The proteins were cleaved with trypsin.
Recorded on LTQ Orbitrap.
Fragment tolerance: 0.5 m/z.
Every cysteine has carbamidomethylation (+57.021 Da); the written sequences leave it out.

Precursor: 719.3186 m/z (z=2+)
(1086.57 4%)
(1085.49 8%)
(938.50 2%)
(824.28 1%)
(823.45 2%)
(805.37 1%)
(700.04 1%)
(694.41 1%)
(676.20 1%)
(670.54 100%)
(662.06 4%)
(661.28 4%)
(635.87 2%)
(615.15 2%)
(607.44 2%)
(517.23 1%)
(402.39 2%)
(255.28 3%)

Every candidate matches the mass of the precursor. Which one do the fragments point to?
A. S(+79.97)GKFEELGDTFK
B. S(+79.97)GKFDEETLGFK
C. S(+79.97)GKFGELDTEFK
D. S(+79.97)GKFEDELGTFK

Best fit: B
Matched b and y ion counts: 4 for A, 7 for B, 4 for C and 5 for D.

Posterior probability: 99%
Matched peaks: 255.28 -> b3-H3PO4, 517.23 -> b5-H3PO4, 607.44 -> y10++, 635.87 -> y11++, 670.54 -> precursor-H3PO4++, 694.41 -> y6, 823.45 -> y7, 824.28 -> y7 isotope, 938.50 -> y8, 1085.49 -> y9, 1086.57 -> y9 isotope